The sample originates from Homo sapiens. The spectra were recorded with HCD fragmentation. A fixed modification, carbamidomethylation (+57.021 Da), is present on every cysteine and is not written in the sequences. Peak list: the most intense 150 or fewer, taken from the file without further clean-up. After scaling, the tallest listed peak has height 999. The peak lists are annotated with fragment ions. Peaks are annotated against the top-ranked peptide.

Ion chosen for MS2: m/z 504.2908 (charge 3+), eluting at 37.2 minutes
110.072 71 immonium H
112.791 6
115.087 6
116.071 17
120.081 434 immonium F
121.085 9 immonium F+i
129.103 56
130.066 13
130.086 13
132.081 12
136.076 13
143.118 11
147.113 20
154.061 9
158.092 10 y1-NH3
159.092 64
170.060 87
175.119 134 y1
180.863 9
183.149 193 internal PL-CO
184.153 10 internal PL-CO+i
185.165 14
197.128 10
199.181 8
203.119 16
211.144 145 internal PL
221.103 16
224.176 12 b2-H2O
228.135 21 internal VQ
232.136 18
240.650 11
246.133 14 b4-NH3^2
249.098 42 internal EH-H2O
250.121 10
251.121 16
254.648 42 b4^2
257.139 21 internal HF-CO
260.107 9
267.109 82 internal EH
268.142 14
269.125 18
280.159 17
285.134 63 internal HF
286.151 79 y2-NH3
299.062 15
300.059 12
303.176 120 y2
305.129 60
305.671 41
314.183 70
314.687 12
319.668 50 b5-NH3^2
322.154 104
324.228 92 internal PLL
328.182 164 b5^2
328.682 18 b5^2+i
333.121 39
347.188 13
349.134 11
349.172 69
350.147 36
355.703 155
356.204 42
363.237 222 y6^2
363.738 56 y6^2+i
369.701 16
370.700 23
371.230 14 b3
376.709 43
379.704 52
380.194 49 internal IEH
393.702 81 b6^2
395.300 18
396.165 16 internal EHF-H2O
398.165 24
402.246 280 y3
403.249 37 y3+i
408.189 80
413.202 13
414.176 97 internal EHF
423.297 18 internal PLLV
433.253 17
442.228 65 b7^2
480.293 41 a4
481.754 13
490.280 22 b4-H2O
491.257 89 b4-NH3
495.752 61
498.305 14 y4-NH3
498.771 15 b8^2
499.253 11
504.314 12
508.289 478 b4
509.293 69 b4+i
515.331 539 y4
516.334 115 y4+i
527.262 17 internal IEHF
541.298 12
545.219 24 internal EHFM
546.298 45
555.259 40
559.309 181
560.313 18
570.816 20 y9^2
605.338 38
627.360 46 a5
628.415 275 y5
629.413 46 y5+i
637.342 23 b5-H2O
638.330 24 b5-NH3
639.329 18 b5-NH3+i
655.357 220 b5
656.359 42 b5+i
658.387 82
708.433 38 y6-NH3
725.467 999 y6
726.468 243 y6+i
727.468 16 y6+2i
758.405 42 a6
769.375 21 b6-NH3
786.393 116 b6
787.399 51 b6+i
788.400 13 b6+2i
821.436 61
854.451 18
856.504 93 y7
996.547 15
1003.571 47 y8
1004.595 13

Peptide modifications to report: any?
No modification to report.

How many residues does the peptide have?
The peptide has 12 residues.

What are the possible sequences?
KIEHFMPLLVQR, 99%

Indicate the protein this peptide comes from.
AP-1 complex subunit mu-2 (AP1M2, Q9Y6Q5), residues 29 to 40.

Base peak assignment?
It is y6 at m/z 725.467: the last 6 residues (PLLVQR), charge 1+.

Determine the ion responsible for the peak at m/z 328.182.
Ion b5^2 is the peak at m/z 328.182: the first 5 residues (KIEHF), charge 2+.